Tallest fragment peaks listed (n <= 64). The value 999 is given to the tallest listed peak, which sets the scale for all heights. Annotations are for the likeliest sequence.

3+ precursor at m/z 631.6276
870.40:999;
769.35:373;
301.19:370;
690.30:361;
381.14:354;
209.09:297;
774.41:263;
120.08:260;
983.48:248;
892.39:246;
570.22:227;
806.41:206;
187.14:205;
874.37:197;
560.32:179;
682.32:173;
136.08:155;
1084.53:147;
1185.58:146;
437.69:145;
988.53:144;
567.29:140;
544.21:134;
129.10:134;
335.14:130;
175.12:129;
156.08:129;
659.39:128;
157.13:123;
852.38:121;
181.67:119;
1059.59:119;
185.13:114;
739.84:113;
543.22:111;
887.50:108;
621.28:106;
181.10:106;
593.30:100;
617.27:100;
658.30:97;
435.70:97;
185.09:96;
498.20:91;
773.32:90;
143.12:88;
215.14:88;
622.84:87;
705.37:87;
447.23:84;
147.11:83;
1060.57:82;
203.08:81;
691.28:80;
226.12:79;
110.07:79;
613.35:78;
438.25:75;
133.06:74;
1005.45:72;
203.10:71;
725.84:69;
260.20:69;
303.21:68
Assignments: 147.11 -> y1, 301.19 -> y3, 438.25 -> y4, 567.29 -> y5, 682.32 -> y6, 769.35 -> y7, 870.40 -> y8, 435.70 -> y8++, 983.48 -> y9, 1084.53 -> y10, 1185.58 -> y11, 593.30 -> y11++, 226.12 -> b2, 129.10 -> y1-H2O, 852.38 -> y8-H2O, 739.84 -> y13-NH3++, 209.09 -> b2-NH3, 381.14 -> b4-NH3, 543.22 -> b5-H2O, 544.21 -> b5-NH3, 690.30 -> b6-H2O, 691.28 -> b6-NH3, 892.39 -> b8-H2O, 185.09 -> int TT-H2O, 187.14 -> int TI-CO, 203.10 -> int TT, 215.14 -> int TI, 110.07 -> imm H, 120.08 -> imm F, 136.08 -> imm Y
Top hit: QPGDYFTTITSDEHPGK
Confidence: almost certain
PTMs: none
Chemical formula: C83H121N21O30
Precursor mass error: +1.1 ppm
Share of listed intensity explained: 60%
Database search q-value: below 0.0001
From protein: Alkyl hydroperoxide reductase C (ahpC, P9WQB7)
Location: 30-46
Taxon: Mycobacterium tuberculosis
Neutral mass: 1891.861 Da
Another precursor seems to contribute: MAATLDVISQGR [z=2] - 175.12 -> y1, 203.08 -> b2, 447.23 -> y4, 560.32 -> y5, 659.39 -> y6, 774.41 -> y7, 887.50 -> y8, 1059.59 -> y10

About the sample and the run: Derived from Mycobacterium tuberculosis H37Rv. Protease used: trypsin. The instrument used was Orbitrap Eclipse.